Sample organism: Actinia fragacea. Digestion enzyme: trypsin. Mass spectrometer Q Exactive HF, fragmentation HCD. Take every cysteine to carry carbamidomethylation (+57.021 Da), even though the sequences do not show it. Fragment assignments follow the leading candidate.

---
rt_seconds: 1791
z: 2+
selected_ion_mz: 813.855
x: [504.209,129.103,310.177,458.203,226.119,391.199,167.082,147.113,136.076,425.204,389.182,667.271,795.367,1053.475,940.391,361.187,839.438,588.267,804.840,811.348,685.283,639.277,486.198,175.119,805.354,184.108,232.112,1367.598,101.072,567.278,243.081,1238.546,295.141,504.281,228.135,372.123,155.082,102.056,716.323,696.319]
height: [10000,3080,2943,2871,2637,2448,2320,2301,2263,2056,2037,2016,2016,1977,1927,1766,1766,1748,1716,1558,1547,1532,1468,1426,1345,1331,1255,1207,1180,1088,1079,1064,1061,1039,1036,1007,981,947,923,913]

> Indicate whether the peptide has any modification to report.
No, there is none to report.

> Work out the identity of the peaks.
147.113 -> y_1 | 567.278 -> y_4 | 696.319 -> y_5 | 811.348 -> y_6 | 940.391 -> y_7 | 1053.475 -> y_8 | 1238.546 -> y_10 | 1367.598 -> y_11 | 129.103 -> y_1-H2O | 243.081 -> b_2-NH3 | 372.123 -> b_3-NH3 | 101.072 -> a_1 | 232.112 -> a_2 | 804.840 -> parent-H2O^2 | 102.056 -> immonium E | 136.076 -> immonium Y

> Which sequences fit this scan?
QMEGQLEDEYQEK
Confidence: 99%

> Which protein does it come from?
Unconventional myosin-XVIIIa-like (LOC116286766, A0A6P8H9N8, Actinia tenebrosa), residues 1734 to 1746.

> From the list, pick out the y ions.
y1, y4, y5, y6, y7, y8, y10 and y11.